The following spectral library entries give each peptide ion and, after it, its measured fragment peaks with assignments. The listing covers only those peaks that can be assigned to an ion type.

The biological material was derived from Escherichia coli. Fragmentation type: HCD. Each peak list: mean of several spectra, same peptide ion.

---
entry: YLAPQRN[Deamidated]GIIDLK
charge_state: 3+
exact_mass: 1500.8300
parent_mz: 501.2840
peakList:
  - [136.076, 100, "Imm-Y"]
  - [249.159, 59, "a2"]
  - [613.348, 42, "y11²⁺"]
  - [260.196, 40, "y2"]
  - [129.102, 27, "y1-H2O"]
  - [147.113, 26, "y1"]
  - [577.829, 25, "y10²⁺"]
  - [277.154, 22, "b2"]
  - [130.086, 13, "y1-NH3"]
  - [669.889, 11, "y12²⁺"]
  - [658.414, 7, "y6"]
  - [375.222, 7, "y3"]
  - [497.246, 6, "PQRN[Deamidated] internal"]
  - [242.186, 5, "y2-H2O"]
  - [773.434, 4, "y7"]
  - [157.133, 4, "LA-CO internal"]
  - [670.379, 3, "y12²⁺ 13C"]
  - [488.303, 3, "y4"]
  - [667.354, 2, "PQRN[Deamidated]GI internal"]
  - [604.344, 2, "y11-H2O²⁺"]
  - [604.836, 2, "y11-NH3²⁺"]
  - [568.829, 2, "y10-H2O²⁺"]
  - [453.259, 2, "APQR internal"]
  - [185.128, 2, "LA internal"]
Assignment confidence: 0.99

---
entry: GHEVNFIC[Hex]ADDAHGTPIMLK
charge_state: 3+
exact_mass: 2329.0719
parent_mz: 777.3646
peakList:
  - [195.088, 100, "b2"]
  - [324.130, 70, "b3"]
  - [110.071, 62, "Imm-H"]
  - [147.113, 56, "y1"]
  - [120.081, 46, "Imm-F"]
  - [129.102, 41, "y1-H2O"]
  - [167.093, 35, "a2"]
  - [130.087, 32, "y1-NH3"]
  - [260.197, 22, "y2"]
  - [214.118, 19, "VN internal"]
  - [159.077, 16, "GT internal"]
  - [601.375, 15, "y5"]
  - [684.305, 15, "b6"]
  - [234.124, 15, "NF-CO internal"]
  - [211.145, 13, "PI internal"]
  - [343.162, 13, "EVN internal"]
  - [201.123, 13, "EV-CO internal"]
  - [183.149, 12, "PI-CO internal"]
  - [391.237, 12, "y3"]
  - [423.198, 11, "b4"]
  - [537.240, 11, "b5"]
  - [306.119, 10, "b3-H2O"]
  - [104.053, 10, "Imm-M"]
  - [759.452, 9, "y7"]
  - [262.118, 9, "NF internal"]
  - [102.055, 9, "Imm-E"]
  - [229.117, 9, "EV internal"]
  - [296.135, 7, "a3"]
  - [797.392, 7, "b7"]
  - [267.109, 7, "HE internal"]
  - [342.184, 7, "PIM internal"]
  - [186.123, 7, "VN-CO internal"]
Assignment confidence: 0.99

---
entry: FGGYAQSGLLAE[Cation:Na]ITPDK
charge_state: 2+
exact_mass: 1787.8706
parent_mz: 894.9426
peakList:
  - [136.076, 100, "Imm-Y"]
  - [359.193, 91, "y3"]
  - [120.081, 57, "Imm-F"]
  - [1216.562, 53, "b12"]
  - [147.113, 50, "y1"]
  - [262.140, 48, "y2"]
  - [262.120, 36, "b3"]
  - [1188.567, 32, "a12"]
  - [129.102, 30, "y1-H2O"]
  - [213.087, 26, "PD internal"]
  - [130.086, 25, "y1-NH3"]
  - [1165.604, 24, "y11"]
  - [205.097, 23, "b2"]
  - [1301.651, 19, "a13"]
  - [460.241, 17, "y4"]
  - [1364.704, 15, "y13"]
  - [185.092, 13, "PD-CO internal"]
  - [278.114, 13, "GGY internal"]
  - [1293.667, 13, "y12"]
  - [197.129, 11, "IT-H2O internal"]
  - [341.183, 11, "y3-H2O"]
  - [101.071, 10, "Imm-Q"]
  - [1078.579, 10, "y10"]
  - [349.151, 10, "GGYA internal"]
  - [215.139, 9, "IT internal"]
  - [171.113, 9, "GL internal"]
  - [244.130, 8, "y2-H2O"]
  - [1412.694, 7, "b14-H2O"]
  - [1329.657, 7, "b13"]
  - [177.102, 7, "a2"]
Assignment confidence: 0.99